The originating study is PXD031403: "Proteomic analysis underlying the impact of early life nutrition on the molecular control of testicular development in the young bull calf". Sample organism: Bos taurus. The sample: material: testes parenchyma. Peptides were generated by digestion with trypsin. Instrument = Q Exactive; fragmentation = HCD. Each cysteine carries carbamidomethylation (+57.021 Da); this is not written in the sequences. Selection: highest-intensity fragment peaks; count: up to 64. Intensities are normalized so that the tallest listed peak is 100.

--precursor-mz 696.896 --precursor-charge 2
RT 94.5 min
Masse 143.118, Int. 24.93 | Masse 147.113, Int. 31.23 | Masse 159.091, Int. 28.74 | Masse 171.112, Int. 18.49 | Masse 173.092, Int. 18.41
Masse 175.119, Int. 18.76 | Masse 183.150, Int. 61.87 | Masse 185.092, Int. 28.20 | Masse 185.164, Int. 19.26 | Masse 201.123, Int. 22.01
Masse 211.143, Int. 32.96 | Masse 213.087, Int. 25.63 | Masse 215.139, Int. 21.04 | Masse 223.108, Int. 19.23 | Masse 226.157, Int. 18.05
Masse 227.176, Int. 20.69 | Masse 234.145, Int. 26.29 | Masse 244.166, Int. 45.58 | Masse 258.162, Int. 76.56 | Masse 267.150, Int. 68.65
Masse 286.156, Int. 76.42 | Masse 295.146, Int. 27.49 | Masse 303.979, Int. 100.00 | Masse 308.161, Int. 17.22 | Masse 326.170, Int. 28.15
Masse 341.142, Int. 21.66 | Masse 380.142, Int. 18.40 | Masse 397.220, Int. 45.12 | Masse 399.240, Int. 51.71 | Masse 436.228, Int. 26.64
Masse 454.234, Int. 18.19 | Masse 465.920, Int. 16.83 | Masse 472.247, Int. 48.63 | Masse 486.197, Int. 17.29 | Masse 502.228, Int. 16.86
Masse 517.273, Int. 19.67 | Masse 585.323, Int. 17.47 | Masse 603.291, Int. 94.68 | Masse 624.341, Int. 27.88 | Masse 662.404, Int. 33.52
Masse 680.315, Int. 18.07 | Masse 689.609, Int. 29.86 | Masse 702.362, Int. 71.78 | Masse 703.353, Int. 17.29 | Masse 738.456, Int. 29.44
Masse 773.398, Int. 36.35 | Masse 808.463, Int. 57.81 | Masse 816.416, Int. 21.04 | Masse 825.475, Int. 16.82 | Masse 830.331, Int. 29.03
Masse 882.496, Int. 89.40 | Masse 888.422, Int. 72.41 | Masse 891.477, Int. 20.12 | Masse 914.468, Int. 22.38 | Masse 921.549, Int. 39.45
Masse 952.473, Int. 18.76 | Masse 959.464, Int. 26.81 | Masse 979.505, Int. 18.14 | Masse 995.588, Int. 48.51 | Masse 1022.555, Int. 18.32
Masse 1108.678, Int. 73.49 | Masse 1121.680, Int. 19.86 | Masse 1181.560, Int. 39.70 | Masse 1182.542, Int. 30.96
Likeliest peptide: SPSSLLIANLHLQ (fairly confident)
Calculated monoisotopic mass: 1391.7773 Da
Share of listed intensity explained: 15%
Backbone bonds with an ion: 6 of 12
Protein: Family with sequence similarity 91 member A1 (FAM91A1, A0AAA9TVP9)
Residues: 826-838
Organism: Bos taurus
Neutral mass: 1391.777 Da
Order not shown by the fragments: S1-P2, S4-L5, I7-A8, N9-L10, H11-Q13
Ions assigned: {"y7": 808.463, "b5": 472.247, "y3": 397.220, "y8": 921.549, "b2": 185.092, "y5": 624.341, "b4-H2O": 341.142, "y10": 1121.680, "b5-H2O": 454.234, "b6": 585.323}